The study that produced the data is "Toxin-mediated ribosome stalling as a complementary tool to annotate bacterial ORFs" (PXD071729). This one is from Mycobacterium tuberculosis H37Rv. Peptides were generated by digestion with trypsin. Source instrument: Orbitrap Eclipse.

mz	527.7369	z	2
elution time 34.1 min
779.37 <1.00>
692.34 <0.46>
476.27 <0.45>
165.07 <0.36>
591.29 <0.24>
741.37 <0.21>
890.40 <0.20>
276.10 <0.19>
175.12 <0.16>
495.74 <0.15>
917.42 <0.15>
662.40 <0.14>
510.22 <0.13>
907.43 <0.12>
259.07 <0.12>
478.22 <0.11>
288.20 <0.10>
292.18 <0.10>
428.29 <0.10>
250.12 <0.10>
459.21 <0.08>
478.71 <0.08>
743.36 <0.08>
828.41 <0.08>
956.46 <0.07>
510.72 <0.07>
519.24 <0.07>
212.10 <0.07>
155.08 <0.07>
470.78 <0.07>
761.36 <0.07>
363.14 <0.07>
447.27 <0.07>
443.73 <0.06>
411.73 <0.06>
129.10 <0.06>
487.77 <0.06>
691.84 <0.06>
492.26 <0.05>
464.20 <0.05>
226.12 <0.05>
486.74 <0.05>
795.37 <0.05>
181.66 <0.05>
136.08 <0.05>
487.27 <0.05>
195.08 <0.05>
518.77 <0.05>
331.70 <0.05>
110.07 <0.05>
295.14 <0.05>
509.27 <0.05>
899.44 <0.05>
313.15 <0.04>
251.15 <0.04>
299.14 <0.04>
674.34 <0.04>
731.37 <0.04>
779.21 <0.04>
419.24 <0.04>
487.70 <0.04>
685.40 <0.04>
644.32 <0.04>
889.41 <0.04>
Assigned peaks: 175.12 [y1], 212.10 [b2-64], 259.07 [b2-17], 276.10 [b2], 288.20 [y2], 299.14 [b3-64], 363.14 [b3], 419.24 [y3], 476.27 [y4], 495.74 [parent-64^2], 591.29 [y5], 674.34 [y6-18], 692.34 [y6], 761.36 [y7-18], 779.37 [y7], 890.40 [y8-17], 907.43 [y8]
Interpretation: M(ox)QSTDGMIR - 99%
Modifications: oxidation on M1
Chemical formula: C40H71N13O16S2
Calculated monoisotopic mass: 1053.4583 Da
Precursor mass error: +0.9 ppm
Cleavages seen: 8 of 8